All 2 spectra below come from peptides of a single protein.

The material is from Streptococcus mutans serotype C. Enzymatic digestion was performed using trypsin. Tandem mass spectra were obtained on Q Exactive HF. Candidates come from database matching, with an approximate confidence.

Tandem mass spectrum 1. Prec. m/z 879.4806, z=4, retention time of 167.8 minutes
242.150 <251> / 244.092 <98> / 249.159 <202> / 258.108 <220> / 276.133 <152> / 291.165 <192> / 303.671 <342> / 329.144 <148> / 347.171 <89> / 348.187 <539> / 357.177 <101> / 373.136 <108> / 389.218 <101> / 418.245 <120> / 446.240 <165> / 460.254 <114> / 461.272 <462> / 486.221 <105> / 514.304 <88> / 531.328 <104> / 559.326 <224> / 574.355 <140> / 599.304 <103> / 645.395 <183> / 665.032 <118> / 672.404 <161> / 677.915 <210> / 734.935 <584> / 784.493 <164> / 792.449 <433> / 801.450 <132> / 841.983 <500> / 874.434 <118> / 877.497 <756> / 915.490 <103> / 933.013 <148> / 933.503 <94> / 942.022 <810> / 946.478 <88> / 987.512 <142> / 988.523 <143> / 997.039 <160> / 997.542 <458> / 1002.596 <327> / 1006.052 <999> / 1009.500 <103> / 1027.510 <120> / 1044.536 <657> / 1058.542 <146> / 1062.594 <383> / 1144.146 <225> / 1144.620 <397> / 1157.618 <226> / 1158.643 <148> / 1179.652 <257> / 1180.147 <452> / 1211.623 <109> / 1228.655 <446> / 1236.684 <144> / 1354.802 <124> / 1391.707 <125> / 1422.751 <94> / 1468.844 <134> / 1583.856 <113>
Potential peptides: {"AVAGFLLENEIAYIQEAVDNPVRPFIAILGGSK": "99%"}
Annotated peaks:
  242.150 b3+
  244.092 int. EN
  258.108 int. QE
  276.133 int. AGF
  291.165 y3+
  329.144 int. QEA
  348.187 y4+
  357.177 int. LEN
  373.136 int. ENE
  389.218 int. AGFL
  418.245 a5+
  446.240 b5+
  461.272 y5+
  486.221 int. LENE
  531.328 a6+
  559.326 b6+
  574.355 y6+
  645.395 y7+
  672.404 b7+
  677.915 y13++
  734.935 y14++
  792.449 y15++
  801.450 b8+
  841.983 y16++
  877.497 y17++
  915.490 b9+
  933.013 y18-H2O++
  933.503 y18-NH3++
  942.022 y18++
  997.039 y19-H2O++
  997.542 y19-NH3++
  1002.596 y10+
  1006.052 y19++
  1027.510 b10-NH3+
  1044.536 b10+
  1062.594 y20++
  1157.618 b11+
  1179.652 y22++
  1180.147 y22++ M+1
  1211.623 b12-NH3+
  1228.655 b12+

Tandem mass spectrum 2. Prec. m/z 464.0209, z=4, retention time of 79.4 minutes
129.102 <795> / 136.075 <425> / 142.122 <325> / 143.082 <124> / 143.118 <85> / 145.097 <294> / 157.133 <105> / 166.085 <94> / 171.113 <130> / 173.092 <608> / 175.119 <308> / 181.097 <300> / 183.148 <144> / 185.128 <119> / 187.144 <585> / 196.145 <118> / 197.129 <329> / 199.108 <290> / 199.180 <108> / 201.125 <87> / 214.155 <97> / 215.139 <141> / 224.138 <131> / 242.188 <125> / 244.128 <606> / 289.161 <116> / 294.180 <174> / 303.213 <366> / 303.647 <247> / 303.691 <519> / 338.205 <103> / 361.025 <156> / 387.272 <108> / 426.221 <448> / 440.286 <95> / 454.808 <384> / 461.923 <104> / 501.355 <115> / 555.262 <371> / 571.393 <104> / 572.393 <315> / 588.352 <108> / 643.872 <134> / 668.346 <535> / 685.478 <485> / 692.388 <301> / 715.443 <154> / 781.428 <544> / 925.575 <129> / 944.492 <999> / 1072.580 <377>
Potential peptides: {"ITAALPTIKYIIEHGGR": "99%"}
Annotated peaks:
  136.075 immonium Y
  143.082 int. AA
  145.097 int. TA-CO
  157.133 int. AL-CO
  171.113 int. PT-CO
  173.092 int. TA
  175.119 y1+
  181.097 int. PT-H2O
  185.128 int. AL
  187.144 a2+
  197.129 b2-H2O+
  199.108 int. PT
  215.139 b2+
  242.188 int. IK
  244.128 int. TAA
  289.161 y3+
  426.221 y4+
  440.286 int. PTIK
  461.923 y12+++
  555.262 y5+
  668.346 y6+
  692.388 y12++
  781.428 y7+
  944.492 y8+
  1072.580 y9+

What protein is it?
Phosphoglycerate kinase (pgk, Q8DVV2).

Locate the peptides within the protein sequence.
ITAALPTIKYIIEHGGR (37-53), AVAGFLLENEIAYIQEAVDNPVRPFIAILGGSK (172-204).

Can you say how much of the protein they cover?
50 of its 398 residues (13%).